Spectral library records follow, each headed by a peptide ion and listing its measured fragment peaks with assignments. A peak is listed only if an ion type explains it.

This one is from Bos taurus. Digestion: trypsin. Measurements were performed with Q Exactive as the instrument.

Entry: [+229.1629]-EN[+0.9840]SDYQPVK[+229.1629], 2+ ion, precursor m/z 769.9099
136.076	23	imm Y
230.170	100	whole tag
331.218	8	a1
359.213	14	b1
376.276	45	y1
474.239	45	b2
572.397	35	y3
676.299	20	b4
683.430	4	y4-NH3
760.908	7	precursor-H2O++
761.397	4	precursor-NH3++
839.366	6	b5
863.520	8	y5
939.429	5	a6
967.419	12	b6
1065.581	15	y7
1163.567	3	y8-NH3
1180.606	4	y8
Probability correct: 0.99

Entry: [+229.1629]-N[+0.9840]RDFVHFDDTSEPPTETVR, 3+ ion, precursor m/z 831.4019
110.072	97	imm H
120.081	20	imm F
175.119	47	y1
230.170	59	whole tag
285.134	8	int. HF
308.666	17	b3++
345.197	9	b1
375.234	15	y3
382.201	7	b4++
400.218	18	y7++
425.203	7	int. EPPT
431.735	7	b5++
486.271	40	y4-H2O
491.752	8	b6-NH3++
500.264	49	b6++
573.798	11	b7++
616.325	11	b3
631.312	42	b8++
688.825	49	b9++
702.377	23	y6
739.356	9	b10++
746.364	8	b4-NH3
773.860	8	b11-H2O++
782.402	16	y7-NH3
782.865	8	b11++
799.430	100	y7
825.396	15	precursor-H2O+++
838.381	8	b12-H2O++
845.435	15	b5-NH3
847.386	25	b12++
862.465	15	b5
928.470	9	y8
1015.507	12	y9
1116.553	24	y10
1231.583	14	y11
1346.609	13	y12
1493.676	11	y13
Probability correct: 0.99

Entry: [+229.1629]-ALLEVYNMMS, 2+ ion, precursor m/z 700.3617
102.056	4	imm E
104.053	48	imm M
136.076	100	imm Y
218.096	4	int. NM-CO
219.079	4	y2-H2O
230.170	18	whole tag
235.093	6	int. MM-CO
237.090	10	y2
246.090	4	int. NM
263.087	2	int. MM
273.212	3	a1
278.113	22	int. YN
301.207	12	b1
377.181	3	int. VYN
386.297	3	a2
409.152	2	int. YNM
414.291	17	b2
499.383	2	a3
527.374	19	b3
628.423	6	a4
656.417	76	b4
727.492	5	a5
737.477	3	b5-H2O
755.485	65	b5
890.556	3	a6
918.548	22	b6
1004.597	3	a7
1032.591	21	b7
Probability correct: 0.99